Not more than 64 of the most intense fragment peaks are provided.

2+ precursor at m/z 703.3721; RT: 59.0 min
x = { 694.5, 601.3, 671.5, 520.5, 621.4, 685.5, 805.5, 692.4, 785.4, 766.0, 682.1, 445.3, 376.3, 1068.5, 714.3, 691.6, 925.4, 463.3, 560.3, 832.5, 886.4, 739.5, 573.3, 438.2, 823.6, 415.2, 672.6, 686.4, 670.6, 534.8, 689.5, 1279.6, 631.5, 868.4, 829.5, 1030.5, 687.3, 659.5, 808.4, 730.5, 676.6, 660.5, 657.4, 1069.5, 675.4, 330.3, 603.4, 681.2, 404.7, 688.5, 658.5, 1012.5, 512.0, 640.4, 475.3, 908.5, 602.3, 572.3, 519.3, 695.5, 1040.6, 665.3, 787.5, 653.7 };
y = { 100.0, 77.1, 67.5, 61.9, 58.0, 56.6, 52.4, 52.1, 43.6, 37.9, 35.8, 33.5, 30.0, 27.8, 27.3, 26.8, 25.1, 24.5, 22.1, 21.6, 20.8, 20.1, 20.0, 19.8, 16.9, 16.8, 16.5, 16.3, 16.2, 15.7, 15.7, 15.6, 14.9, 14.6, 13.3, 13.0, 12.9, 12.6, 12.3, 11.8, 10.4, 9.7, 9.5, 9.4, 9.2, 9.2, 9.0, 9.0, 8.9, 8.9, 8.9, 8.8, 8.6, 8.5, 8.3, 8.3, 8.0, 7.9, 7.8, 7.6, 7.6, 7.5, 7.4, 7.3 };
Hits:
* (+229.16)-GC(+47.98)YLATGSK(+229.16): 0.90
Mass error: -2.0 ppm
Share of listed intensity explained: 52%
Bonds covered: 8 of 8
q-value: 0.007
Species: Homo sapiens
Precursor neutral mass: 1404.730 Da
Residues whose order the peaks leave open: none
Fragment annotation:
* 376.3 = y1 +K(+229.16)
* 463.3 = y2 +S
* 520.5 = y3 +G
* 621.4 = y4 +T
* 692.4 = y5 +A
* 805.5 = y6 +L
* 560.3 = y8²⁺ +C(+47.98)Y
* 438.2 = b2 +(+229.16)-GC(+47.98)
* 601.3 = b3 +Y
* 714.3 = b4 +L
* 785.4 = b5 +A
* 886.4 = b6 +T
* 1030.5 = b8 +GS
* 445.3 = y2-H2O
* 675.4 = y5-NH3
* 787.5 = y6-H2O
* 868.4 = b6-H2O
* 925.4 = b7-H2O
* 1012.5 = b8-H2O
* 573.3 = a3
* 694.5 = precursor-H2O²⁺
* 602.3 = b3+i

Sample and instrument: Organism of origin: Homo sapiens. Conditions of this sample: fraction: 5. The protease used was trypsin. The spectra come from Orbitrap Fusion Lumos, and fragmentation was by CID. MS2 resolution: low (0.5 m/z tolerance).